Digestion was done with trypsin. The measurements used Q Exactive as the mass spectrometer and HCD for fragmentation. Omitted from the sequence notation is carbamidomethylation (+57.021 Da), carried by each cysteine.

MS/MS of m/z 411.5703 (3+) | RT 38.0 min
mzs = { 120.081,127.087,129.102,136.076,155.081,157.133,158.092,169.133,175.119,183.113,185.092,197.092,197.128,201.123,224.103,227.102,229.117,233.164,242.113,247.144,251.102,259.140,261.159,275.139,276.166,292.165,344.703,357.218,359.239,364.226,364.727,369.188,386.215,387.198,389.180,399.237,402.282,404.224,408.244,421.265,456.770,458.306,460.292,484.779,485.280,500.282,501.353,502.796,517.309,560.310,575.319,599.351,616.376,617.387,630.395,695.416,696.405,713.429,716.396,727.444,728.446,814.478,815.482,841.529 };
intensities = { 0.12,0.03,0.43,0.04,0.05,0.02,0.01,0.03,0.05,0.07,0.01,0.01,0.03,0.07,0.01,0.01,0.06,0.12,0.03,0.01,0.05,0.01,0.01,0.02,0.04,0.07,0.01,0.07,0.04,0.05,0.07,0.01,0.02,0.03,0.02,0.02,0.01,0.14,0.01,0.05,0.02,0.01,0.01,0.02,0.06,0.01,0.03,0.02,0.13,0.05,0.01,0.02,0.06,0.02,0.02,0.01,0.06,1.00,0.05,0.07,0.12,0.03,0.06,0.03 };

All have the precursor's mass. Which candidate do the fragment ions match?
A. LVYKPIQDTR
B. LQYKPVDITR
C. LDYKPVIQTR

C
Matched fragment ions of the b and y series: 3 for A, 3 for B and 13 for C.

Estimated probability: 99%
Identified fragments: [(136.076, "imm Y"), (158.092, "y1-NH3"), (169.133, "internal PV-CO"), (175.119, "y1"), (197.128, "internal PV"), (201.123, "a2"), (229.117, "b2"), (259.140, "y2-NH3"), (276.166, "y2"), (292.165, "internal YK"), (357.218, "y6++"), (386.215, "y3-H2O"), (387.198, "y3-NH3"), (404.224, "y3"), (421.265, "y7++"), (500.282, "y4-NH3"), (502.796, "y8++"), (517.309, "y4"), (560.310, "y9++"), (599.351, "y5-NH3"), (616.376, "y5"), (695.416, "y6-H2O"), (696.405, "y6-NH3"), (713.429, "y6"), (716.396, "b6"), (841.529, "y7")]
Apparently also in the isolation window: FIGPSPEVVRK (3+), giving b2 261.159, y3 402.282, y4 501.353, y5 630.395, y6 727.444, y7 814.478